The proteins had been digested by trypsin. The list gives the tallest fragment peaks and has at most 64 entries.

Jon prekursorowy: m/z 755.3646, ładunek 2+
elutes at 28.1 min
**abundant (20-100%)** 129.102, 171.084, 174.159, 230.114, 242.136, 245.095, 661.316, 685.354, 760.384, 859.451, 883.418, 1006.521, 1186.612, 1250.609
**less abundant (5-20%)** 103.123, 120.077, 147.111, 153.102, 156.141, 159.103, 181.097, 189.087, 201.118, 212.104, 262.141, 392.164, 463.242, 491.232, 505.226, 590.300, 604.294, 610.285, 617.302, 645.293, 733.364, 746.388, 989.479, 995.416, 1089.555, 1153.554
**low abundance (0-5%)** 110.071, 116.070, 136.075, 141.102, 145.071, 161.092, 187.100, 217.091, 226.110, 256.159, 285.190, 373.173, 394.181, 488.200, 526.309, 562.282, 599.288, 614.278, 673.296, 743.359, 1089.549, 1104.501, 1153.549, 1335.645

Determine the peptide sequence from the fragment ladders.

The neutral mass is 1508.715 Da for the 2+ precursor at m/z 755.3646.

In the y series, reading runs from the C-terminus and begins at water plus a proton (19.018):
y1 147.111: +128.093 = K
y2 262.141: +115.030 = D
y4 505.226: +243.085 = possibly D + Q, or E + N, or G + W
y5 604.294: +99.068 = V
y6 661.316: +57.022 = G
y7 760.384: +99.068 = V
y8 859.451: +99.067 = V
y9 1006.521: +147.070 = F
y10 1153.554: +147.033 = M(+15.99)
y11 1250.609: +97.055 = P
From the last y ion to the whole peptide (MH+): 259.11 = possibly C + R, or M + Q

Result: [259.11]PM(+15.99)FVVGV[243.085]DK, incomplete where a mass is shown.

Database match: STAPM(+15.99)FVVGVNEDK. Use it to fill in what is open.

- STA: calculated 259.117, observed 259.11
- NE: calculated 243.086, observed 243.085
Peptide mass: 1508.718 Da (calculated).

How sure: 0.99
Interpreted peaks: 147.111 y1+ | 262.141 y2+ | 505.226 y4+ | 604.294 y5+ | 661.316 y6+ | 760.384 y7+ | 859.451 y8+ | 1006.521 y9+ | 1153.554 y10+ | 1250.609 y11+ | 189.087 b2+ | 129.102 y1-H2O+ | 373.173 y3-H2O+ | 488.200 y4-NH3+ | 743.359 y7-NH3+ | 1089.555 y10-CH4SO+ | 1186.612 y11-CH4SO+ | 161.092 a2+ | 392.164 internal-PM(+15.99)F | 394.181 internal-M(+15.99)FV | 491.232 internal-PM(+15.99)FV | 590.300 internal-PM(+15.99)FVV